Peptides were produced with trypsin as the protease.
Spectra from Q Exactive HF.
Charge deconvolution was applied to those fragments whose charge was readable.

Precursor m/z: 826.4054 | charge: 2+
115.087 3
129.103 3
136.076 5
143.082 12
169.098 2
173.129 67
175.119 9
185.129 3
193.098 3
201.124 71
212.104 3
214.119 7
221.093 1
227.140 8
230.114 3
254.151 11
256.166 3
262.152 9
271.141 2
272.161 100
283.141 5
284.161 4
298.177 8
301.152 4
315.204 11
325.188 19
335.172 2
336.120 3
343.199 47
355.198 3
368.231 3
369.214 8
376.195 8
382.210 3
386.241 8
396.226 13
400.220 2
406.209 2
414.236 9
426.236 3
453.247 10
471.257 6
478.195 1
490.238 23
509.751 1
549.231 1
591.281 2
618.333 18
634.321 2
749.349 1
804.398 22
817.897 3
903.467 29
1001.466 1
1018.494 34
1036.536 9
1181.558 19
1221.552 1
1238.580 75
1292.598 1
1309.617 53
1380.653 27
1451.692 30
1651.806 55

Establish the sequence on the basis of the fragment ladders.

From precursor m/z 826.4054 and charge 2+, the neutral mass comes to 1650.796 Da.

The y series goes from the C-terminus, and its starting value is water plus a proton (19.018):
y1 175.119: +156.101 = R
y2 262.152: +87.033 = S
y3 376.195: +114.043 = N
y4 490.238: +114.043 = N
y5 618.333: +128.095 = K
y6 804.398: +186.065 = E(+57.02)
y7 903.467: +99.069 = V
y8 1018.494: +115.027 = D
y9 1181.558: +163.064 = Y
y10 1238.580: +57.022 = G
y11 1309.617: +71.037 = A
y12 1380.653: +71.036 = A
y13 1451.692: +71.039 = A
Beyond the last y ion, up to the whole peptide (MH+): 200.11 = a gap that fits L/I + S, or T + V (order open)

b series from the N-terminal end, starting value H+ (1.007):
b2 201.124: +200.117 = a gap that fits L/I + S, or T + V (order open)
b3 272.161: +71.037 = A
b4 343.199: +71.038 = A
b5 414.236: +71.037 = A
b6 471.257: +57.021 = G
b7 634.321: +163.064 = Y
b8 749.349: +115.028 = D

Together the steps give <200.117>AAAGYDVE(cam)KNNSR, with each open stretch written as its mass.

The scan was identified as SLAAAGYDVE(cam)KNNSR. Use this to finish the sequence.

SL accounts for the 200.117 gap (calc. 200.116).
Calculated mass 1650.796 Da; observed 1650.796 Da.

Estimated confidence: 0.90
Fragment annotation: 175.12 [y1] | 262.15 [y2] | 376.20 [y3] | 490.24 [y4] | 618.33 [y5] | 804.40 [y6] | 903.47 [y7] | 1018.49 [y8] | 509.75 [y8^2] | 1181.56 [y9] | 591.28 [y9^2] | 1238.58 [y10] | 1309.62 [y11] | 1380.65 [y12] | 1451.69 [y13] | 201.12 [b2] | 272.16 [b3] | 343.20 [b4] | 414.24 [b5] | 471.26 [b6] | 634.32 [b7] | 749.35 [b8] | 1001.47 [y8-NH3] | 1221.55 [y10-NH3] | 1292.60 [y11-NH3] | 254.15 [b3-H2O] | 325.19 [b4-H2O] | 396.23 [b5-H2O] | 453.25 [b6-H2O] | 173.13 [a2] | 315.20 [a4] | 386.24 [a5] | 817.90 [p-NH3^2] | 1651.81 [p] | 115.09 [internal-AA-CO] | 143.08 [internal-AA] | 185.13 [internal-LA] | 193.10 [internal-GY-CO] | 214.12 [internal-AAA] | 221.09 [internal-GY] | 256.17 [internal-LAA] | 271.14 [internal-AAAG] | 336.12 [internal-GYD] | 136.08 [Imm-Y]